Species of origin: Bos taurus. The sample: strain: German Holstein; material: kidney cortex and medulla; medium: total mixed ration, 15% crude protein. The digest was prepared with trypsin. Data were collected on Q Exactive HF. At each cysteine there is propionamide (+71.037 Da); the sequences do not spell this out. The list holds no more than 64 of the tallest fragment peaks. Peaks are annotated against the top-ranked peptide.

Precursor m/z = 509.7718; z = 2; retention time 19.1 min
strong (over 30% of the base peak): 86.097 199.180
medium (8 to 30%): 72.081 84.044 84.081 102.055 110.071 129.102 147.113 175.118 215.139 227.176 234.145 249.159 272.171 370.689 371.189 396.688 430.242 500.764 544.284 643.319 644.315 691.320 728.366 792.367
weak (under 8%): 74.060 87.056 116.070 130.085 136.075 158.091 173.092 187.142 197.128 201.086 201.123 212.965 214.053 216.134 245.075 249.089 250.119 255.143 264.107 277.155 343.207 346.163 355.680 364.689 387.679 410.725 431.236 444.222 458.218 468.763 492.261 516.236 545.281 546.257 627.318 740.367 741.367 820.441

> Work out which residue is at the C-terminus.
R, arginine.

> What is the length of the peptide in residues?
Residue count: 9.

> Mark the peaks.
175.12 -> y1 +R, 272.17 -> y2 +P, 343.21 -> y3 +A, 430.24 -> y4 +S, 544.28 -> y5 +N, 691.32 -> y6 +M(ox), 346.16 -> y6^2+, 792.37 -> y7 +T, 396.69 -> y7^2+, 227.18 -> b2 +LL, 158.09 -> y1-17, 255.14 -> y2-17, 627.32 -> y6-64, 728.37 -> y7-64, 364.69 -> y7-64^2+, 387.68 -> y7-18^2+, 444.22 -> y8-18^2+, 199.18 -> a2, 500.76 -> prec-18^2+, 187.14 -> int. LT-28, 197.13 -> int. LT-18, 215.14 -> int. LT, 249.09 -> int. TM(ox), 74.06 -> imm(T), 86.10 -> imm(L/I), 87.06 -> imm(N)

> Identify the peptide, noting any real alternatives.
LLTM(ox)NSAPR
How sure: 99%